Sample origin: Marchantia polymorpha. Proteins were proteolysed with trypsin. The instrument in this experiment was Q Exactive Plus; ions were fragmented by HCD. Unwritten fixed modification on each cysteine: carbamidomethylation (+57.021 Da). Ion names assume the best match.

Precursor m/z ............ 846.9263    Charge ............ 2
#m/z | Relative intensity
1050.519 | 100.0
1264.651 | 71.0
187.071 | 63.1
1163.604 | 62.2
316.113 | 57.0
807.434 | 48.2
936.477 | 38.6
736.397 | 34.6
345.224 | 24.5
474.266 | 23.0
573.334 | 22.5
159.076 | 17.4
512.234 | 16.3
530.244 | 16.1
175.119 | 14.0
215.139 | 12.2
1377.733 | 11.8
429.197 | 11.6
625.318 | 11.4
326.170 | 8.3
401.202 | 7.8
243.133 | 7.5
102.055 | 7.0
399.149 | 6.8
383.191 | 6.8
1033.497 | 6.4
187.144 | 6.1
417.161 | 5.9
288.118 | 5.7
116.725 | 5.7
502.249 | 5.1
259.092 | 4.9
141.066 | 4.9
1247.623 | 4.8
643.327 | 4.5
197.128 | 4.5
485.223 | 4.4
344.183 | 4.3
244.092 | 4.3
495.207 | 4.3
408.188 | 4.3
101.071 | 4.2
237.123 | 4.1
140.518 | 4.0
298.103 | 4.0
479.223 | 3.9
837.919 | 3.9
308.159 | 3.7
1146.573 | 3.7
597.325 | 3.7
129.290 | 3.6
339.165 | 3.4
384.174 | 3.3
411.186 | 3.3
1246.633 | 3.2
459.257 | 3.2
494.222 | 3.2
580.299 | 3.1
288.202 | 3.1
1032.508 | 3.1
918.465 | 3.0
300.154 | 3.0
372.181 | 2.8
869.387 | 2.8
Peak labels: 175.119 y1 +R, 288.202 y2 +L, 345.224 y3 +G, 474.266 y4 +E, 573.334 y5 +V, 736.397 y6 +Y, 807.434 y7 +A, 936.477 y8 +E, 1050.519 y9 +N, 1163.604 y10 +L, 1264.651 y11 +T, 1377.733 y12 +L, 187.071 b2 +GE, 316.113 b3 +E, 429.197 b4 +L, 530.244 b5 +T, 643.327 b6 +L, 918.465 y8-H2O, 1032.508 y9-H2O, 1033.497 y9-NH3, 1146.573 y10-NH3, 1246.633 y11-H2O, 1247.623 y11-NH3, 298.103 b3-H2O, 411.186 b4-H2O, 512.234 b5-H2O, 625.318 b6-H2O, 869.387 b8-NH3, 159.076 a2, 288.118 a3, 401.202 a4, 502.249 a5, 837.919 precursor-H2O^2, 187.144 internal LT-CO, 197.128 internal LT-H2O, 215.139 internal LT, 243.133 internal EL, 244.092 internal NE, 259.092 internal EE, 300.154 internal EGL, 326.170 internal ELT-H2O, 344.183 internal ELT, 102.055 Imm-E
First choice: GEELTLNEAYVEGLR (confidence 99%)
Monoisotopic mass: 1691.8366 Da | Matched intensity: 90% | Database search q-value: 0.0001 | Source protein: Peptidase M1 leukotriene A4 hydrolase/aminopeptidase C-terminal domain-containing protein (AXG93_3102s1340, A0A176W8A8) | Taxon: Marchantia polymorpha | Precursor neutral mass: 1691.838 Da | Stretches of unproven order: G1-E2